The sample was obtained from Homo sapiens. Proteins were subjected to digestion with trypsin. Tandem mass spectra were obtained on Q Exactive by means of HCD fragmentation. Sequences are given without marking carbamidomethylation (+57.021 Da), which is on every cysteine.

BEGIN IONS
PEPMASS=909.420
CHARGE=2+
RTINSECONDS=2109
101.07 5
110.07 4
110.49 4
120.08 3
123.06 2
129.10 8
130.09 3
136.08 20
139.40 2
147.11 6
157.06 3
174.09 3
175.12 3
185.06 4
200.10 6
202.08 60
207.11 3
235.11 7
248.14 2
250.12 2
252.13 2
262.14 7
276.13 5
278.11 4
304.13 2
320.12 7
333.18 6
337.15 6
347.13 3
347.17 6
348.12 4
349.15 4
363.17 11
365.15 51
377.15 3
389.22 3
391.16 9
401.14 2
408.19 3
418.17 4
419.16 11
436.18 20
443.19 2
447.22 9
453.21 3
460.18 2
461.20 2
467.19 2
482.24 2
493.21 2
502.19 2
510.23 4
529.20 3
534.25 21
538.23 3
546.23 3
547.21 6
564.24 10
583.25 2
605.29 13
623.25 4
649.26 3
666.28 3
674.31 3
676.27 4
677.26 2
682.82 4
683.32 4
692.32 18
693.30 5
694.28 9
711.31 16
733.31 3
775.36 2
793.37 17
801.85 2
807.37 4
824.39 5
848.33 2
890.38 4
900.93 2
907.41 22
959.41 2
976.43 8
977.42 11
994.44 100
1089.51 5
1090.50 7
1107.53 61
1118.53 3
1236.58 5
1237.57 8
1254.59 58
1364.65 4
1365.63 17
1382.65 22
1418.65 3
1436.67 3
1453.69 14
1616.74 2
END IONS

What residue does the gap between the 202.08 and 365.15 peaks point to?
Spacing 163.07 -> tyrosine (Y), residue mass 163.06.

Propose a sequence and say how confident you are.
SNYAQFISNTSASNADK (confidence 0.99)

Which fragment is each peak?
Q immonium = 101.07, F immonium = 120.08, y1-H2O = 129.10, y1-NH3 = 130.09, Y immonium = 136.08, y1 = 147.11, a2 = 174.09, b2-NH3 = 185.06, internal AQ = 200.10, b2 = 202.08, internal YA-CO = 207.11, internal YA = 235.11, internal QF-CO = 248.14, internal NY-CO = 250.12, y2 = 262.14, internal QF = 276.13, internal NY = 278.11, y3 = 333.18, a3 = 337.15, b3-H2O = 347.13, internal AQF = 347.17, b3-NH3 = 348.12, internal NYA = 349.15, internal YAQ = 363.17, b3 = 365.15, internal QFI = 389.22, a4 = 408.19, b4-H2O = 418.17, b4-NH3 = 419.16, b4 = 436.18, y4 = 447.22, internal YAQF = 510.23, y5 = 534.25, b5-H2O = 546.23, b5-NH3 = 547.21, b5 = 564.24, y6 = 605.29, y7-H2O = 674.31, y13-H2O(2+) = 682.82, y13-NH3(2+) = 683.32, y7 = 692.32, b6-H2O = 693.30, b6-NH3 = 694.28, b6 = 711.31, y8-H2O = 775.36, y8 = 793.37, b7-NH3 = 807.37, b7 = 824.39, y9-NH3 = 890.38, y9 = 907.41, y10-H2O = 976.43, y10-NH3 = 977.42, y10 = 994.44, y11-H2O = 1089.51, y11-NH3 = 1090.50, y11 = 1107.53, y12-H2O = 1236.58, y12-NH3 = 1237.57, y12 = 1254.59, y13-H2O = 1364.65, y13-NH3 = 1365.63, y13 = 1382.65, y14-NH3 = 1436.67, y14 = 1453.69

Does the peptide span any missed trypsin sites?
No missed cleavages.